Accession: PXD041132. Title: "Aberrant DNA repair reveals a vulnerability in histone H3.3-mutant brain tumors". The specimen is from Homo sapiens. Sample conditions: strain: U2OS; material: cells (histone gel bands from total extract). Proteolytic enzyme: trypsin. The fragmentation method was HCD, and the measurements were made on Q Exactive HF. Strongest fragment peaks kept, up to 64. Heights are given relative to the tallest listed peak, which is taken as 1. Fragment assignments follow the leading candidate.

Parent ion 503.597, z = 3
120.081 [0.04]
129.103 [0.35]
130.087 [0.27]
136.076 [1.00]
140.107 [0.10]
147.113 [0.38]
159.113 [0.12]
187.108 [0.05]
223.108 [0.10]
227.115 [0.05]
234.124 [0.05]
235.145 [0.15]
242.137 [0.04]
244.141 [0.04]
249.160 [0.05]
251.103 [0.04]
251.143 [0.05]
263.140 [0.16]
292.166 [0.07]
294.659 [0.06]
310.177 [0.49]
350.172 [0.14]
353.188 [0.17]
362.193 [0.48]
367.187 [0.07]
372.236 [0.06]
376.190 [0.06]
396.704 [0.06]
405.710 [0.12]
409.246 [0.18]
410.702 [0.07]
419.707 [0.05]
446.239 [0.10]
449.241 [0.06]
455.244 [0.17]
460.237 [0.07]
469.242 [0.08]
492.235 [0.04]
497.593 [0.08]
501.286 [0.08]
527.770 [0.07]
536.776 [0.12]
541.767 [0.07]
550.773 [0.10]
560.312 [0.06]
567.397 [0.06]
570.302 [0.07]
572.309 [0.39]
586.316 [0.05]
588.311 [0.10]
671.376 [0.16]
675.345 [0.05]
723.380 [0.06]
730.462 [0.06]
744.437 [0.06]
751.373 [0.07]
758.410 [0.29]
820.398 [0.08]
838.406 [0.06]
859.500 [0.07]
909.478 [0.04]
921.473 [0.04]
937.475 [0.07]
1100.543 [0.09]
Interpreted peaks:
m/z 129.103: y1-H2O
m/z 130.087: y1-NH3
m/z 136.076: immonium Y
m/z 147.113: y1
m/z 159.113: int SV-CO
m/z 187.108: int SV
m/z 223.108: int SY-CO
m/z 227.115: b2-NH3
m/z 235.145: int VY-CO
m/z 242.137: b4-H2O++
m/z 244.141: b2
m/z 251.103: int SY
m/z 251.143: b4++
m/z 263.140: int VY
m/z 292.166: y2-H2O
m/z 294.659: b5++
m/z 310.177: y2
m/z 350.172: int YSV
m/z 367.187: b6-H2O++
m/z 372.236: b3
m/z 376.190: b6++
m/z 409.246: y3
m/z 410.702: b7-H2O++
m/z 419.707: b7++
m/z 449.241: int SVYV
m/z 460.237: b8-H2O++
m/z 469.242: b8++
m/z 497.593: prec-H2O+++
m/z 541.767: b9-H2O++
m/z 550.773: b9++
m/z 560.312: a5
m/z 570.302: b5-H2O
m/z 572.309: y4
m/z 588.311: b5
m/z 671.376: y5
m/z 723.380: a6
m/z 751.373: b6
m/z 758.410: y6
m/z 820.398: b7-H2O
m/z 838.406: b7
m/z 909.478: a8
m/z 921.473: y7
m/z 937.475: b8
m/z 1100.543: b9
Top candidate: SRKESYSVYVYK
How sure: 0.99
Mods: none | Calculated monoisotopic mass: 1507.7671 Da | Matched intensity: 75% | Bond coverage: 10 of 11 | Observed mass: 1507.769 Da | Residues whose order the peaks leave open: S1-R2